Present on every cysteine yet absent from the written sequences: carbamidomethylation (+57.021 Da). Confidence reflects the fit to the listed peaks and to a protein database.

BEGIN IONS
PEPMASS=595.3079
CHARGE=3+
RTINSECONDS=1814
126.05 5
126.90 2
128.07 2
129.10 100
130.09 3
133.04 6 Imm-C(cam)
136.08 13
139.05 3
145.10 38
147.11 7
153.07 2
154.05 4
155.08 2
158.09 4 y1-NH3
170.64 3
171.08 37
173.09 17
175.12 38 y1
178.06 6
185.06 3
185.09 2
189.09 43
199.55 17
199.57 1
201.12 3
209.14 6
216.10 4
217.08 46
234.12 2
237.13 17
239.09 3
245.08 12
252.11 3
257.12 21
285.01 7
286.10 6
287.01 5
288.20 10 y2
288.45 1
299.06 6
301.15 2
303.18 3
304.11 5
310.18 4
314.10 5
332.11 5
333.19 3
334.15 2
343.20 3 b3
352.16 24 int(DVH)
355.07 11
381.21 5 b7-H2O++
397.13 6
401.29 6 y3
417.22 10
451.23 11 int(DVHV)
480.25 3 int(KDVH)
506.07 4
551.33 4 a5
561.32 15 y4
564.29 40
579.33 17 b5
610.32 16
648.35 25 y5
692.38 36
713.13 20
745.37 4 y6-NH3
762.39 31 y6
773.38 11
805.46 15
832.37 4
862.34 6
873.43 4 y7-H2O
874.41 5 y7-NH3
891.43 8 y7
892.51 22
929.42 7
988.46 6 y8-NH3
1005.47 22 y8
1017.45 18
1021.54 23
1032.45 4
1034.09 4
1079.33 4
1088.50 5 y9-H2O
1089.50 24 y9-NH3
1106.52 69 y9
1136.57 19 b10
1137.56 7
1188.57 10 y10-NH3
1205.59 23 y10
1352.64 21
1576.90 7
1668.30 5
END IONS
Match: VKDVHVTNENSCLLR
Match confidence: almost certain, 98%
Modified residues: only the fixed ones | Error: -1.6 ppm | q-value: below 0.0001 | Order taken from the database: V1-D3, V4-H5
Probable second peptide in the scan: TDSESEDESLKFNQR (3+, m/z 595.60): 217.08 -> b2, 303.18 -> y2, 304.11 -> b3, 417.22 -> y3, 564.29 -> y4, 692.38 -> y5, 805.46 -> y6, 1021.54 -> y8, 1352.64 -> y11

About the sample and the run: The biological material was derived from Schistosoma mansoni. Conditions of this sample: material: esophageal fragment; time: adult, 45 days after mouse infection. Protease for the digest: trypsin.